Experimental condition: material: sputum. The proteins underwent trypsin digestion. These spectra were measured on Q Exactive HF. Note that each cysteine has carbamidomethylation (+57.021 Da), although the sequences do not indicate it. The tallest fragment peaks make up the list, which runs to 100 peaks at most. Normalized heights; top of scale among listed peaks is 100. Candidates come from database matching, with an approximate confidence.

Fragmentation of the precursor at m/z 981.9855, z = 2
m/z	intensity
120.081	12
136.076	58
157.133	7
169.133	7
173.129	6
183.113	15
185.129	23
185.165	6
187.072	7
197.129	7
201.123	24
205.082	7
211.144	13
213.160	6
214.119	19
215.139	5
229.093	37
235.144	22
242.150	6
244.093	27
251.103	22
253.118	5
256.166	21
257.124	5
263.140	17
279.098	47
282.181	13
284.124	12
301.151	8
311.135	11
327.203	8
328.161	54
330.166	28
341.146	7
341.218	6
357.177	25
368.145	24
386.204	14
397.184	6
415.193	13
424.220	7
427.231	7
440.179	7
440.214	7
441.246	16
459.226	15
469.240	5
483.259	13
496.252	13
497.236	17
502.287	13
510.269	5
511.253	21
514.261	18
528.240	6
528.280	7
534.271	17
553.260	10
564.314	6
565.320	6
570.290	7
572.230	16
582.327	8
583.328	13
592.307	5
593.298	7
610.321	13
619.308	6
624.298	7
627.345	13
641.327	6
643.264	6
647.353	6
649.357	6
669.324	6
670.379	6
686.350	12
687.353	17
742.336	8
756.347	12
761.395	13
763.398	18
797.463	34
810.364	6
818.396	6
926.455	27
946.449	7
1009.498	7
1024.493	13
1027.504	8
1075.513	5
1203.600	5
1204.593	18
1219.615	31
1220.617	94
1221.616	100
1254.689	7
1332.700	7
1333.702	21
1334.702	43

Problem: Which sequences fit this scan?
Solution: AIAANEADAVTLDAGLVYDA
Posterior probability: 0.99

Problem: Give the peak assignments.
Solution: 136.08 imm. Y; 157.13 a2+; 185.13 b2+; 187.07 y2-H2O+; 205.08 y2+; 256.17 b3+; 327.20 b4+; 368.15 y3+; 424.22 b5-NH3+; 441.25 b5+; 553.26 b6-NH3+; 570.29 b6+; 619.31 y6-H2O+; 624.30 b7-NH3+; 641.33 b7+; 756.35 b8+; 810.36 b9-NH3+; 926.46 b10+; 1009.50 b11-H2O+; 1027.50 b11+